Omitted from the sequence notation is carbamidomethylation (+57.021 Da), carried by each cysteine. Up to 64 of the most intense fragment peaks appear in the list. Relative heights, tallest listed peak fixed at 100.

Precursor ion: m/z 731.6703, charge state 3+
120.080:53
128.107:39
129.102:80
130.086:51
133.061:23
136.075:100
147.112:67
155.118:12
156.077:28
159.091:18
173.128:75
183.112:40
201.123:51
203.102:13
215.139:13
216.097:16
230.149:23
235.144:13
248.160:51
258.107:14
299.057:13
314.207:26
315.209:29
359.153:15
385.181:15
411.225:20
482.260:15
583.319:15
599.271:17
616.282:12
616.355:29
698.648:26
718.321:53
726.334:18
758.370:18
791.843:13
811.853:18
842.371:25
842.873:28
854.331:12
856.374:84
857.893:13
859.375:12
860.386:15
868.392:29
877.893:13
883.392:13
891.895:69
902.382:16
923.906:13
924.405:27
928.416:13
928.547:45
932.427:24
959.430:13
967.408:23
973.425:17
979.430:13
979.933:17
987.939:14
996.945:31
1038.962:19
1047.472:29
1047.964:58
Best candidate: VTEQLIEAINNGDFEAYTK + a calcium ion in place of two protons (+37.947 Da) (site open)
ID confidence: fairly confident, 90%
Other possibilities: n/a
Taxon: Homo sapiens
Annotation:
F immonium	120.080
y_1-18	129.102
y_1-17	130.086
Y immonium	136.075
y_1	147.112
a_2	173.128
b_2-18	183.112
b_2	201.123
y_2-18	230.149
y_2	248.160
int. EQ	258.107
int. TEQ	359.153
y_3	411.225
y_4	482.260
y_18^3	698.648
y_6	758.370
y_14^2	811.853
y_7-17	856.374
y_15^2	868.392
y_16-17^2	923.906
y_16-17^2+i	924.405
y_16^2	932.427
y_17-18^2	987.939
y_17^2	996.945
y_18-17^2	1038.962
y_18^2	1047.472
y_18^2+i	1047.964

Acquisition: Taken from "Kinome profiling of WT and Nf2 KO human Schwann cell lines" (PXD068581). The material is from Homo sapiens. Recorded for this sample: strain: hTERT ipn02.3 2lambda Schwann cell line; material: cultured Schwann cells; genotype: NF2 knockout; clone: NF2 knockout clone 3; medium: DMEM with 10% fetal bovine serum; extract: multiplexed kinase inhibitor bead (MIB) enrichment. Peptides were produced with trypsin as the protease. Mass spectrometer Q Exactive HF, fragmentation HCD.